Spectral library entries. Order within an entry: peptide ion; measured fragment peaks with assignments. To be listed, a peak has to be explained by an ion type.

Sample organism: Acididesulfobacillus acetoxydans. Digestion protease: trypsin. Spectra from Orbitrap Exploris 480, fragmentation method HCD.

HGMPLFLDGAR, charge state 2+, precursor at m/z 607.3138
(110.072,63) imm. H
(120.082,32) imm. F
(175.121,15) y1
(183.150,5) PL-CO internal
(195.089,52) b2
(211.146,4) PL internal
(303.180,26) y3
(308.119,33) b3-H2O
(326.129,32) b3
(678.362,11) y6
(791.442,5) y7
(888.499,100) y8
(1019.542,22) y9
(1076.556,40) y10
Probability correct: 99%

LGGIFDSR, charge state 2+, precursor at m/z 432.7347
(120.081,11) imm. F
(143.119,26) a2
(171.113,20) b2
(175.120,8) y1
(200.141,4) a3
(228.136,21) b3
(245.123,2) y2-NH3
(262.152,56) y2
(360.155,2) y3-NH3
(377.180,11) y3
(507.223,3) y4-NH3
(524.248,49) y4
(637.335,6) y5
(694.355,37) y6
(734.358,4) y7-NH3
(751.378,100) y7
Probability correct: 99%